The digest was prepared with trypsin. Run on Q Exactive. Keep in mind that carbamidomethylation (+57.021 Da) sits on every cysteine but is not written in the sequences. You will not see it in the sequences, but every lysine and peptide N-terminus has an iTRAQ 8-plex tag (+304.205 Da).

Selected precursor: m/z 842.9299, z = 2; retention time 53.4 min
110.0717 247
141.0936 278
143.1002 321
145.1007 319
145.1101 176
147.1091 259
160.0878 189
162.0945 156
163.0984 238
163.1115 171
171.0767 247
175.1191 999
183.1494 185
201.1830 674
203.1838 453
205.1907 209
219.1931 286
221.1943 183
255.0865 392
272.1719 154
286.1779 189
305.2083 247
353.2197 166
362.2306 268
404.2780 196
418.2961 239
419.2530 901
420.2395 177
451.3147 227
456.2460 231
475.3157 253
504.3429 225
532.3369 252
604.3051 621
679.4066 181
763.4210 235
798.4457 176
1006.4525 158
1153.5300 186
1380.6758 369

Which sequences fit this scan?
#1 NIFWTDSNLDR [99%]

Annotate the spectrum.
y1 = 175.1191; b1 = 419.2530; a2 = 504.3429; b2 = 532.3369; y5 = 604.3051; b3 = 679.4066; y8 = 1006.4525; y9 = 1153.5300

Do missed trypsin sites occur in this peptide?
No site was missed.